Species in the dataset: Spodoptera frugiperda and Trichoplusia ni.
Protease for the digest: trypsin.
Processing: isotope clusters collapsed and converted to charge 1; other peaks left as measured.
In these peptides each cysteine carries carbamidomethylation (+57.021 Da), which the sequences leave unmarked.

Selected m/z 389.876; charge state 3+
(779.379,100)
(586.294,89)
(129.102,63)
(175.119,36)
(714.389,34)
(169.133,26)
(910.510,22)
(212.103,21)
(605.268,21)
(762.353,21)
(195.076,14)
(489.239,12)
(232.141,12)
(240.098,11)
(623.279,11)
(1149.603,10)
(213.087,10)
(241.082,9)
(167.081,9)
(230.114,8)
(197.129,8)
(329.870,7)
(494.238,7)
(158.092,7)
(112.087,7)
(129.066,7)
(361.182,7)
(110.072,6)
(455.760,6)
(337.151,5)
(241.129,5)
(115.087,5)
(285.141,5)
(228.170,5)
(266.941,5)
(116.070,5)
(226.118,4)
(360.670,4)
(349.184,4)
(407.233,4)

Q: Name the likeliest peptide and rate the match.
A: QEPVKPQEGR
Est. probability: 99%

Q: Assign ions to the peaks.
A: 112.09 immonium R-NH3 | 158.09 y1-NH3 | 169.13 int PV-CO | 175.12 y1 | 197.13 int PV | 226.12 int PQ | 228.17 int VK | 230.11 a2 | 232.14 y2 | 240.10 b2-H2O | 241.08 b2-NH3 | 285.14 y5-NH3++ | 337.15 b3-H2O | 349.18 y6-NH3++ | 361.18 y3 | 407.23 y7++ | 455.76 y8++ | 489.24 y4 | 586.29 y5 | 714.39 y6 | 910.51 y8